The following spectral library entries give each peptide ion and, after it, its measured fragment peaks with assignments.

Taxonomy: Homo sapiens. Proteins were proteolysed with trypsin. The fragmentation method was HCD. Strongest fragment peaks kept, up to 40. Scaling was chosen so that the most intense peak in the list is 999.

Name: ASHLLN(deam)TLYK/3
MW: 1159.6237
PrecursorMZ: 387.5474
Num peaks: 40
110.0714 306 imm(H)
129.1021 373 y1-H2O
130.0862 318 y1-NH3
136.0755 424 imm(Y)
147.1125 610 y1
200.0551 90
225.0977 390 internal SH
247.6574 829
249.1589 200
251.1497 142 internal HL
260.1134 85
267.1338 138
274.6574 97
278.1244 171 b3-H2O
292.1650 128 y2-H2O
296.1346 780 b3
302.6515 300
310.1754 999 y2
312.1527 114 internal LN(deam)T-H2O
330.1645 105 internal LN(deam)T
338.1816 268 internal SHL
344.9947 322
346.1865 118
354.1946 89
364.1959 180
381.2231 179 a4
409.2185 556 b4
423.2601 562 y3
516.3129 166
522.3033 282 b5
524.3080 404 y4
545.2977 84 y9^2
566.2897 80
571.3263 90
604.2938 102
637.3287 99 b6
639.3342 505 y5
668.3473 90
752.4182 88 y6
865.5008 128 y7
Confidence: confident, 99%

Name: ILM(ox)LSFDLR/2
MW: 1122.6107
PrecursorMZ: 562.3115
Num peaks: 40
120.0808 50 imm(F)
123.4303 23
136.0758 39
143.1170 34
166.4854 33
175.1187 178 y1
180.1022 189
185.1652 45
197.1284 43
199.1805 716 a2
227.1741 312 b2
233.1316 83 internal LM(ox)-CO
261.1269 249 internal LM(ox)
272.1724 59
284.0088 159
288.2023 999 y2
294.9513 189
327.4177 41
330.9194 549
370.9965 314
374.2110 271 b3
378.9382 47
389.0087 233
394.8925 45
403.2315 76 y3
417.2292 85 y7-CH4SO^2
449.2300 168 y7^2
454.9761 75
464.9531 298
473.7696 47
530.3135 57 p-CH4SO^2
544.8918 105
553.8896 432
618.3368 55
637.3289 719 y5
750.4146 955 y6
833.4507 598 y7-CH4SO
897.4486 625 y7
1010.5142 65
1033.8776 57
Confidence: confident, 99%

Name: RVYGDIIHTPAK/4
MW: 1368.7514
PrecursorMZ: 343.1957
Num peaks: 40
110.0717 202 imm(H)
112.0873 83 imm(R-NH3)
114.5950 61
119.0495 98
120.0811 258 b2-NH3^2
127.0505 48
129.1025 113 y1-H2O
130.0865 102 y1-NH3
136.0759 999 imm(Y)
143.1180 93
147.1129 112 y1
157.1086 134
169.1337 59
175.1191 190
199.1806 47
201.1235 114 y2-NH3
211.1556 88
218.1503 51 y2
228.1821 410 a2
233.1649 132
239.1140 92 internal HT
251.1503 76 internal IH
256.1769 459 b2
272.1718 114
277.1585 79 y5^2
286.1394 51 internal GDI
287.1501 45
304.1771 49
315.2029 193 y3
333.7003 52 y6^2
391.2461 56 a3
416.2509 85 y4
419.2403 84 b3
425.2145 263
476.2635 71 b4
516.2680 88
535.2990 71 y5-H2O
553.3094 62 y5
572.2828 174
591.2884 60 b5
Confidence: confident, 99%

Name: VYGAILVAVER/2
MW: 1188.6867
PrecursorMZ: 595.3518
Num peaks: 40
84.0451 86 imm(E-H2O)
84.0815 112
86.0971 471 imm(L/I)
101.0715 58
110.0719 75
120.0811 245
129.1026 140
136.0759 999 imm(Y)
143.1181 53
147.0474 200
147.1126 75
157.1335 51
175.1194 205 y1
187.1444 94
191.0734 84
221.0919 102 internal YG
235.1443 946 a2
242.1498 106 internal GAI
257.1607 56
263.1396 285 b2
292.1293 205 internal YGA
304.1612 52 y2
320.1610 347 b3
341.2184 62
355.2338 55 internal GAIL
363.2032 96 a4
377.2205 86
391.1979 162 b4
403.2282 77 y3
405.2146 87 internal YGAI
459.2611 54
474.2678 214 y4
476.2865 64 a5
504.2815 59 b5
573.3373 374 y5
686.4200 732 y6
799.5049 341 y7
870.5379 86 y8
927.5636 956 y9
1090.6252 103 y10
Confidence: confident, 99%

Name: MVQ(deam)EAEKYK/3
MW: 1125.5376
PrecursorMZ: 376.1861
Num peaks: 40
111.3995 88
129.1022 955 y1-H2O
130.0866 133 y1-NH3
147.1129 358 y1
158.0996 423
201.0876 164 internal EA
201.1229 817 internal VQ(deam)-CO
203.1209 959 a2
213.0864 98
229.1176 519 internal VQ(deam)
240.1339 167
241.0813 278
284.0088 387
289.0051 122
292.1646 124 y2-H2O
310.1754 551 y2
313.0254 310
358.0682 153
359.0654 89
360.0660 133
360.1861 147
370.5131 94 p-NH3^3
420.2613 122 y3-H2O
438.2705 334 y3
439.7147 999 y7-H2O^2
498.2617 122 y8^2
530.2692 92
549.3016 85 y4-H2O
567.3091 104 y4
603.4836 93
638.3571 249 y5
639.3518 100
707.3928 93
750.3683 105 y6-NH3
767.3922 638 y6
768.5389 100
896.4434 91 y7
897.4412 135
1016.7231 91
1116.1470 100
Confidence: confident, 99%